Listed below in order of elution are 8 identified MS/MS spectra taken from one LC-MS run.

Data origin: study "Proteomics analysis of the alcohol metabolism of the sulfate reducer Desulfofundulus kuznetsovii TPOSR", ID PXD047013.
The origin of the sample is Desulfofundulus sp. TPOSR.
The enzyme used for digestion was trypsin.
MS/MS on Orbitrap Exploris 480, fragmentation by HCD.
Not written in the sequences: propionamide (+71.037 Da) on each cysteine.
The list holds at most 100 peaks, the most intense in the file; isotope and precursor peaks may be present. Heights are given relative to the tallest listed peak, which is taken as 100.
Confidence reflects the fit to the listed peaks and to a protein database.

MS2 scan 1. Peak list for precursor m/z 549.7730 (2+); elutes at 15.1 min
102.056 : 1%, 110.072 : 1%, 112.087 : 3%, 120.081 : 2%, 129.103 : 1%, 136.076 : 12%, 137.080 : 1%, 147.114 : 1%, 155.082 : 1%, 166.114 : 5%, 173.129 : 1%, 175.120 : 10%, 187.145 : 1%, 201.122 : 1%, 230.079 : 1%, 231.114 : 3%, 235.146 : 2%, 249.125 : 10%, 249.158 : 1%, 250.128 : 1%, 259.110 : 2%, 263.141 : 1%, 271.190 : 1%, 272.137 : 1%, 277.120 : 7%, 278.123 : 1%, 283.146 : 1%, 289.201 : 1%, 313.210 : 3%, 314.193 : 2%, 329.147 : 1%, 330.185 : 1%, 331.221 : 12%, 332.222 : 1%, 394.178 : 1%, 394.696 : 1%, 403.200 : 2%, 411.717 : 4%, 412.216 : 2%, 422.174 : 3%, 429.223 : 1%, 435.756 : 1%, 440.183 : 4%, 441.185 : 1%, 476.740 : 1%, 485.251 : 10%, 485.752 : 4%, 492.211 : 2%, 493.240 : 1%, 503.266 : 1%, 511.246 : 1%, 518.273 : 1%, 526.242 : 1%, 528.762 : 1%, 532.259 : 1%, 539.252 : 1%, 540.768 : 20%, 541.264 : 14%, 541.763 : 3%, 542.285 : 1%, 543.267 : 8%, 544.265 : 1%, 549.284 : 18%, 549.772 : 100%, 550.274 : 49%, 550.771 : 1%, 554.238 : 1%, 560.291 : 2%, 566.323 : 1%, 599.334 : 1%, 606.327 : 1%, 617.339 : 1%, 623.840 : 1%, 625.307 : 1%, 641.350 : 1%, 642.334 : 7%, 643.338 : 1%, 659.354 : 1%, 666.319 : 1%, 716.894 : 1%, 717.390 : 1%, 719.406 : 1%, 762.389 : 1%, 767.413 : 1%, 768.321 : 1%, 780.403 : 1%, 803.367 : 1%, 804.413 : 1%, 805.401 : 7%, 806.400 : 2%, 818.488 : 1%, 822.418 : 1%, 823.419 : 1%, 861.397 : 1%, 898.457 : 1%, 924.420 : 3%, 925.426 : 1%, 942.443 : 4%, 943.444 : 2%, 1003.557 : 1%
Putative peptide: EFYVNDRR - firm
Fragment ions:
  102.06 a1
  112.09 immonium R-NH3
  120.08 immonium F
  136.08 immonium Y
  137.08 immonium Y M+1
  175.12 y1
  230.08 int ND
  235.15 int YV-CO
  249.13 a2
  250.13 a2 M+1
  259.11 b2-H2O
  263.14 int YV
  272.14 y4-NH3++
  277.12 b2
  278.12 b2 M+1
  313.21 y2-H2O
  314.19 y2-NH3
  329.15 int VND
  330.19 y5++
  331.22 y2
  332.22 y2 M+1
  403.20 y6-NH3++
  411.72 y6++
  412.22 y6++ M+1
  422.17 b3-H2O
  429.22 y3-NH3
  440.18 b3
  441.19 b3 M+1
  476.74 y7-NH3++
  485.25 y7++
  485.75 y7++ M+1
  492.21 int YVND
  539.25 b4
  540.77 precursor-H2O++
  541.26 precursor-H2O++ M+1
  541.76 precursor-H2O++ M+2
  542.29 y4-H2O
  543.27 y4-NH3
  544.27 y4-NH3 M+1
  549.77 precursor++
  550.27 precursor++ M+1
  560.29 y4
  641.35 y5-H2O
  642.33 y5-NH3
  643.34 y5-NH3 M+1
  659.35 y5
  768.32 b6
  804.41 y6-H2O
  805.40 y6-NH3
  806.40 y6-NH3 M+1
  822.42 y6
  823.42 y6 M+1
  924.42 b7
  925.43 b7 M+1

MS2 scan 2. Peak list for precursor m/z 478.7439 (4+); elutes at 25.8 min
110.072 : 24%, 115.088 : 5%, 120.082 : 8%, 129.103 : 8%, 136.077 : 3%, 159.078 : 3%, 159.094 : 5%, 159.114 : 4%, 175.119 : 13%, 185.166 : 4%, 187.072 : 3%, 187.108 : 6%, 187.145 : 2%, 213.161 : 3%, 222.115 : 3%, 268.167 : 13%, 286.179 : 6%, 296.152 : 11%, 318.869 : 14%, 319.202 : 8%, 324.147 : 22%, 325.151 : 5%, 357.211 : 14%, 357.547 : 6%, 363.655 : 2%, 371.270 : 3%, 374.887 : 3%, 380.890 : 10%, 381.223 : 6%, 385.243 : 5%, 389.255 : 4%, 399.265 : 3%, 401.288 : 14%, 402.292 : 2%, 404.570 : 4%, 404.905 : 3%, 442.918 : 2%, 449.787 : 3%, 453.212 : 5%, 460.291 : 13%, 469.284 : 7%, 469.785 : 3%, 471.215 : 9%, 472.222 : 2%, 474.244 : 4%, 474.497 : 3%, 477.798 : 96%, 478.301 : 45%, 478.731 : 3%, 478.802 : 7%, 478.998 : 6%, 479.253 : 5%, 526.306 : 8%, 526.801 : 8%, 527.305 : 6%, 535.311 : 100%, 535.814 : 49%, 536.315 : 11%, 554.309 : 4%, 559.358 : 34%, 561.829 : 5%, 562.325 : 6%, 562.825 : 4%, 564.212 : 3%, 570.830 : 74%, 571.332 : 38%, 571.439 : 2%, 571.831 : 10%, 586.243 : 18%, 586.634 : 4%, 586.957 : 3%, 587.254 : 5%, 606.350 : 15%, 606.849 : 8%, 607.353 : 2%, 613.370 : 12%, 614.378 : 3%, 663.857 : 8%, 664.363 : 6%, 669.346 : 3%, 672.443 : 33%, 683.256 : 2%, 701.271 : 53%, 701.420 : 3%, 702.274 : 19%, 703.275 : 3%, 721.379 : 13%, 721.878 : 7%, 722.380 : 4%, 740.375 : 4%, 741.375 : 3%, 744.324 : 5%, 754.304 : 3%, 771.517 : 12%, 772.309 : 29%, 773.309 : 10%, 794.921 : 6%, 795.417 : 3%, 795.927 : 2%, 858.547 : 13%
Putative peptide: HWFDDAADGKRPDILR - firm
Fragment ions:
  110.07 immonium H
  120.08 immonium F
  159.08 int DA-CO
  159.09 immonium W
  175.12 y1
  187.07 int DA
  296.15 a2
  318.87 y8+++
  319.20 y8+++ M+1
  324.15 b2
  325.15 b2 M+1
  357.21 y9+++
  357.55 y9+++ M+1
  380.89 y10+++
  381.22 y10+++ M+1
  385.24 y6++
  401.29 y3
  402.29 y3 M+1
  404.57 y11+++
  404.91 y11+++ M+1
  442.92 y12+++
  453.21 b3-H2O
  469.28 y8-NH3++
  469.79 y8-NH3++ M+1
  471.22 b3
  472.22 b3 M+1
  474.24 precursor-H2O++++
  474.50 precursor-H2O++++ M+1
  526.31 y9-H2O++
  526.80 y9-NH3++
  527.31 y9-NH3++ M+1
  535.31 y9++
  535.81 y9++ M+1
  536.32 y9++ M+2
  561.83 y10-H2O++
  562.33 y10-NH3++
  562.83 y10-NH3++ M+1
  564.21 int WFDD
  570.83 y10++
  571.33 y10++ M+1
  571.83 y10++ M+2
  586.24 b4
  606.35 y11++
  606.85 y11++ M+1
  607.35 y11++ M+2
  613.37 y5
  614.38 y5 M+1
  663.86 y12++
  664.36 y12++ M+1
  683.26 b5-H2O
  701.27 b5
  702.27 b5 M+1
  703.28 b5 M+2
  721.38 y13++
  721.88 y13++ M+1
  722.38 y13++ M+2
  754.30 b6-H2O
  772.31 b6
  773.31 b6 M+1
  794.92 y14++
  795.42 y14++ M+1

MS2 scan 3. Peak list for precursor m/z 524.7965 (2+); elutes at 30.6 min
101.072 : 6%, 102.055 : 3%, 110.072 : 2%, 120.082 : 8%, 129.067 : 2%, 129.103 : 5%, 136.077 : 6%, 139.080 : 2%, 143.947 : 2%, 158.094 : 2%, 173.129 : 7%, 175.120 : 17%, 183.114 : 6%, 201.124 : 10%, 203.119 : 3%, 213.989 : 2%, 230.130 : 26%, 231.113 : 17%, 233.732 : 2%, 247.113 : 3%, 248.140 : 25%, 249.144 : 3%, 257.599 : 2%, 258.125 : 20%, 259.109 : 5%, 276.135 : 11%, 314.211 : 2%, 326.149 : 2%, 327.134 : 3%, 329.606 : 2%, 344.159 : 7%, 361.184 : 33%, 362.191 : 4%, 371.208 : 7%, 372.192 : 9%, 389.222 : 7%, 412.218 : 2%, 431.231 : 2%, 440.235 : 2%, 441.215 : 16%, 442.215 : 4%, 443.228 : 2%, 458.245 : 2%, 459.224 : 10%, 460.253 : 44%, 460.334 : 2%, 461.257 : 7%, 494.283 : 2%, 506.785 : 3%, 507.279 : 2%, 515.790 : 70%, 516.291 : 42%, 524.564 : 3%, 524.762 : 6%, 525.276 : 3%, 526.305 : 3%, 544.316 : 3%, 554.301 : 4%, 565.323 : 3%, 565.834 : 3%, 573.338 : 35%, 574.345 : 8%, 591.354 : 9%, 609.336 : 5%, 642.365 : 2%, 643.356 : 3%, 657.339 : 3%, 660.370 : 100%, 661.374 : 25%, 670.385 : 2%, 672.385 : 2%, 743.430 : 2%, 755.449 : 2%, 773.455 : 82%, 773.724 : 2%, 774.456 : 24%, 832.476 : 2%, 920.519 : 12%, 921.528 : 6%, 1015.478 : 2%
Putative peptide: QFLSLVGER - firm
Fragment ions:
  101.07 a1
  102.06 immonium E
  120.08 immonium F
  158.09 y1-NH3
  173.13 int LS-CO
  175.12 y1
  183.11 int LS-H2O
  201.12 int LS
  248.14 a2
  249.14 a2 M+1
  258.13 b2-H2O
  259.11 b2-NH3
  276.14 b2
  314.21 int LSL
  344.16 y3-NH3
  361.18 y3
  371.21 b3-H2O
  372.19 b3-NH3
  389.22 b3
  443.23 y4-NH3
  458.25 b4-H2O
  459.22 b4-NH3
  460.25 y4
  461.26 y4 M+1
  515.79 precursor-H2O++
  516.29 precursor-H2O++ M+1
  573.34 y5
  574.35 y5 M+1
  642.37 y6-H2O
  660.37 y6
  661.37 y6 M+1
  755.45 y7-H2O
  773.46 y7
  774.46 y7 M+1
  920.52 y8
  921.53 y8 M+1

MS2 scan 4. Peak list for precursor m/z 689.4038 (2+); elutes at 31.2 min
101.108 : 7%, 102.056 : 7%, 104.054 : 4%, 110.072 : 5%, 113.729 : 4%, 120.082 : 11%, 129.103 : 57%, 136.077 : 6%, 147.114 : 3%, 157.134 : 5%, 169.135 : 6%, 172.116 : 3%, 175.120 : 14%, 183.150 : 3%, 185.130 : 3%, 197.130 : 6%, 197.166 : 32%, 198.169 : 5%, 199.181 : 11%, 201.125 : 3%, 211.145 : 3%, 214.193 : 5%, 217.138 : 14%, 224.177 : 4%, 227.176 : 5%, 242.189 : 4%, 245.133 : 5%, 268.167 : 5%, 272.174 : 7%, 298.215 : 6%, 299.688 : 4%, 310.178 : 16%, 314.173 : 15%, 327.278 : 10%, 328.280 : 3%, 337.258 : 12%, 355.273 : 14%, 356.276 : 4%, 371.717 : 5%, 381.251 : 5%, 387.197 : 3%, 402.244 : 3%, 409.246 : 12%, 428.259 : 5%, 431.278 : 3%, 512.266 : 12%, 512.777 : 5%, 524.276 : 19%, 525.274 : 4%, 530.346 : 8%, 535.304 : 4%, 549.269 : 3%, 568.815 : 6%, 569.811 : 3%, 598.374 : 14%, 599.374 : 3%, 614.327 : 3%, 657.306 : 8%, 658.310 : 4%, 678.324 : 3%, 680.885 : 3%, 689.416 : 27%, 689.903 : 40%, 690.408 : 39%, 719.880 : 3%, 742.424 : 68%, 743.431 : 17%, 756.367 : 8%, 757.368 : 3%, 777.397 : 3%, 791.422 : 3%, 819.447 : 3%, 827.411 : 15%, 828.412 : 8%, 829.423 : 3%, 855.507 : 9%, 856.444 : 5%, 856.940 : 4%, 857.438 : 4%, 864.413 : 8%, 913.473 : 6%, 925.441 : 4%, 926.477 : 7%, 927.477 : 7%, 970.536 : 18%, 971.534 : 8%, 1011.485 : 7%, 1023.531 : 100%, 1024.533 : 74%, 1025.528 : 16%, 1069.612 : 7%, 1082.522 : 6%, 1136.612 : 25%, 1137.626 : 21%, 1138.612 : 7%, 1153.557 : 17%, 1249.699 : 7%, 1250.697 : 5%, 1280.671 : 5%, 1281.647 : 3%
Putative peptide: KILPVAVFGYDR - firm
Fragment ions:
  101.11 a1
  120.08 immonium F
  136.08 immonium Y
  175.12 y1
  214.19 a2
  224.18 b2-H2O
  242.19 b2
  268.17 int PVA
  327.28 a3
  328.28 a3 M+1
  337.26 b3-H2O
  355.27 b3
  356.28 b3 M+1
  381.25 int LPVA
  512.27 y9++
  568.82 y10++
  657.31 y5
  658.31 y5 M+1
  680.89 precursor-NH3++
  756.37 y6
  757.37 y6 M+1
  827.41 y7
  828.41 y7 M+1
  829.42 y7 M+2
  926.48 y8
  927.48 y8 M+1
  1023.53 y9
  1024.53 y9 M+1
  1025.53 y9 M+2
  1136.61 y10
  1249.70 y11
  1250.70 y11 M+1

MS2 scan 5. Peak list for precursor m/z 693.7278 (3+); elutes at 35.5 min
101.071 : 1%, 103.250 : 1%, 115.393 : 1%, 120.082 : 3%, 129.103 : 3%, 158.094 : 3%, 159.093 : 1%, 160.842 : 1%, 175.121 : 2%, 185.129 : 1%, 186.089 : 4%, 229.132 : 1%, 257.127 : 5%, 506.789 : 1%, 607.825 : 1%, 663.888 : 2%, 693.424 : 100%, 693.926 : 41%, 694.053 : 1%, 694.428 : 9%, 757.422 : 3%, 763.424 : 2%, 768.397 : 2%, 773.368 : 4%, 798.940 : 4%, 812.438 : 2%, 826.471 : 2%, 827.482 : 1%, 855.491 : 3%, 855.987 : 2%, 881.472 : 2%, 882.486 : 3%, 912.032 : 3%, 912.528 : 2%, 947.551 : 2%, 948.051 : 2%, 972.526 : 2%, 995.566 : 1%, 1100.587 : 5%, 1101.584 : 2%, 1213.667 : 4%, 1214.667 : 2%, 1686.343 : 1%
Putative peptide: NAAILAAQIIGATNPEVREK - good
Fragment ions:
  101.07 immonium Q
  129.10 y1-H2O
  158.09 a2
  185.13 int AI
  186.09 b2
  229.13 a3
  257.13 b3
  757.42 y6
  763.42 y14++
  798.94 y15++
  855.49 y16++
  855.99 y16++ M+1
  912.03 y17++
  912.53 y17++ M+1
  947.55 y18++
  948.05 y18++ M+1
  972.53 y8
  1100.59 y10
  1101.58 y10 M+1
  1213.67 y11
  1214.67 y11 M+1

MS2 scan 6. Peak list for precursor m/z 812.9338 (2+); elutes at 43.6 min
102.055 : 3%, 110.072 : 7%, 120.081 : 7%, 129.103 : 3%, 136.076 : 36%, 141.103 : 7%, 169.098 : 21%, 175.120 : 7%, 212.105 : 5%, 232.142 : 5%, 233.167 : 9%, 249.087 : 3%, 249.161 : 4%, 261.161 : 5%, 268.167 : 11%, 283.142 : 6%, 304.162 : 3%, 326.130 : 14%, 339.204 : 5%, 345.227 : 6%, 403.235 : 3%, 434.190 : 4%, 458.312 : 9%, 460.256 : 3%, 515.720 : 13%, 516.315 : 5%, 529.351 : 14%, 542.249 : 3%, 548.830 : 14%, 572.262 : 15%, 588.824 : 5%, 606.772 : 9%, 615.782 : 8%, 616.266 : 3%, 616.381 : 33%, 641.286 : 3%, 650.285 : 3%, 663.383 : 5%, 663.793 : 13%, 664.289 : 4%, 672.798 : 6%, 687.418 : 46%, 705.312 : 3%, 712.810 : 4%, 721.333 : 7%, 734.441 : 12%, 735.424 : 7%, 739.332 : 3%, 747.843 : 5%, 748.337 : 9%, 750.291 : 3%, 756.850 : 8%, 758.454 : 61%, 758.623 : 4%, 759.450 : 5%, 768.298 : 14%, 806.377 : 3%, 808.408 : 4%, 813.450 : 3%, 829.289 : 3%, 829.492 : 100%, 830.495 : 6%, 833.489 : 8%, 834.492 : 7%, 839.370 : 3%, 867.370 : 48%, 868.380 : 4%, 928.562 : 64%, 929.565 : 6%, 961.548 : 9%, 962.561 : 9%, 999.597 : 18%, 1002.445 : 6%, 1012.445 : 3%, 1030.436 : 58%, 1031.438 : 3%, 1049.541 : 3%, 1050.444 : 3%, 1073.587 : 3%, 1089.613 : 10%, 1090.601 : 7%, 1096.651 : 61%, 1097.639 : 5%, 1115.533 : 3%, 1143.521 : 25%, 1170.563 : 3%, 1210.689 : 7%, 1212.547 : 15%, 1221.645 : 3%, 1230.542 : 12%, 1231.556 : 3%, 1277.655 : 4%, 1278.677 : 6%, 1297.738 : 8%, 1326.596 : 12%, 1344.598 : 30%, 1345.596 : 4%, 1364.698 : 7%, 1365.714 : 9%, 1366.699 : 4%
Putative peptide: LFSGMQQVAFLVER - good
Fragment ions:
  102.06 immonium E
  120.08 immonium F
  175.12 y1
  233.17 a2
  261.16 b2
  304.16 y2
  403.24 y3
  516.32 y4
  663.38 y5
  833.49 y7
  834.49 y7 M+1
  961.55 y8
  1089.61 y9
  1364.70 y12

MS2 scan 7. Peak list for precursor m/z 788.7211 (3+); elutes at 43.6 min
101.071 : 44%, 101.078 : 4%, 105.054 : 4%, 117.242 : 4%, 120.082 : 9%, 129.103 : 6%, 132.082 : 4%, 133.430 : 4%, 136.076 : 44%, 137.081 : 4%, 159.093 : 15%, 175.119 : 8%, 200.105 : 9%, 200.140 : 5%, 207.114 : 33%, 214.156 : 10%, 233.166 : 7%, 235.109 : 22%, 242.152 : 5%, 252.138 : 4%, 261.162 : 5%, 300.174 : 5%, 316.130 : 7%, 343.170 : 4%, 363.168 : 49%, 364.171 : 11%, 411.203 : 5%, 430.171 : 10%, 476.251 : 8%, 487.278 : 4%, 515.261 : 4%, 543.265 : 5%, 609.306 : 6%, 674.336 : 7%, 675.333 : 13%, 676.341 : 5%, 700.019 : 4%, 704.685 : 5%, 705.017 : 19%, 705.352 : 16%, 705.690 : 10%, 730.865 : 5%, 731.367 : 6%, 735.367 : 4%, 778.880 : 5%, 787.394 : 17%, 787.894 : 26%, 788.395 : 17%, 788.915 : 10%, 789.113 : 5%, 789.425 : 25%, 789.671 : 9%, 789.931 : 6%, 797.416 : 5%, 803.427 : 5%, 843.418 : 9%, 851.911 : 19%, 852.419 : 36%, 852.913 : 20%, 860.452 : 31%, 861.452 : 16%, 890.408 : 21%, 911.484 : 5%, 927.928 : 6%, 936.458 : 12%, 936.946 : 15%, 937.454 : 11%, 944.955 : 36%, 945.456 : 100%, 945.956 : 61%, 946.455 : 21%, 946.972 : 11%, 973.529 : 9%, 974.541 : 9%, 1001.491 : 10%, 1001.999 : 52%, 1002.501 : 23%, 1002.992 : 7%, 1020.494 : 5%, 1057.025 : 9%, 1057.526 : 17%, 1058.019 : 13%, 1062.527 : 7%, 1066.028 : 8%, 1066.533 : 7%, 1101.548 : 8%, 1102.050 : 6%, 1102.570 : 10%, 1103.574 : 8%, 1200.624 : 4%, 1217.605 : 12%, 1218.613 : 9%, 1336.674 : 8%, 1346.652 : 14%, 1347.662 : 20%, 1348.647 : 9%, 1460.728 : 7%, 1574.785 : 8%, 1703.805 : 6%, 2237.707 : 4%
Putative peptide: YAQIWENIEDELGKEELER - firm
Fragment ions:
  101.07 immonium Q
  136.08 immonium Y
  137.08 immonium Y M+1
  159.09 immonium W
  175.12 y1
  207.11 a2
  235.11 b2
  363.17 b3
  364.17 b3 M+1
  430.17 int WEN
  476.25 b4
  487.28 y8++
  609.31 y10++
  675.33 y5
  676.34 y5 M+1
  778.88 y13-NH3++
  803.43 y6
  843.42 y7-NH3
  851.91 y14++
  852.42 y14++ M+1
  860.45 y7
  861.45 y7 M+1
  944.96 y15++
  973.53 y8
  974.54 y8 M+1
  1001.49 y16++
  1057.03 y17-NH3++
  1057.53 y17-NH3++ M+1
  1058.02 y17-NH3++ M+2
  1102.57 y9
  1103.57 y9 M+1
  1217.61 y10
  1218.61 y10 M+1
  1346.65 y11
  1347.66 y11 M+1

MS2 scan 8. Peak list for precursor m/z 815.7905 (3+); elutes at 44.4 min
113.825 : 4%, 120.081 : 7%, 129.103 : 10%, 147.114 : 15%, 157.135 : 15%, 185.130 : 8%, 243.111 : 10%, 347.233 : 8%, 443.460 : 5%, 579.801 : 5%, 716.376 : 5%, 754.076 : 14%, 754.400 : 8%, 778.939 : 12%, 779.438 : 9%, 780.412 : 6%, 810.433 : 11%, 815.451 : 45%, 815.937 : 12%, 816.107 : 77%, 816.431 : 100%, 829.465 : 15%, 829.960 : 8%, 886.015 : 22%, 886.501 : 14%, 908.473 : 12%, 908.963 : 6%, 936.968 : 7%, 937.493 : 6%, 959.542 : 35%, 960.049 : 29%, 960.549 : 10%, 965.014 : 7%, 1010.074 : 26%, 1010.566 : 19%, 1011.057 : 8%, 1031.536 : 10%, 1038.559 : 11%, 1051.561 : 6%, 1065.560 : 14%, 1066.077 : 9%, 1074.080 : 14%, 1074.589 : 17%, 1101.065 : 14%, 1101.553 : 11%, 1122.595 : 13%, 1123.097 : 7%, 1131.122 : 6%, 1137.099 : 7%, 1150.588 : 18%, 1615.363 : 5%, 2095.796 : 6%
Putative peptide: ALNQTFITPLEREDIMLLTVK - firm
Fragment ions:
  120.08 immonium F
  129.10 y1-H2O
  147.11 y1
  157.14 a2
  185.13 b2
  243.11 int NQ
  347.23 y3
  778.94 y13++
  779.44 y13++ M+1
  829.47 y14++
  829.96 y14++ M+1
  886.02 y15++
  936.97 b16++
  959.54 y16++
  960.05 y16++ M+1
  960.55 y16++ M+2
  1010.07 y17++
  1065.56 y18-NH3++
  1074.08 y18++
  1074.59 y18++ M+1
  1122.60 y19-NH3++
  1123.10 y19-NH3++ M+1
  1131.12 y19++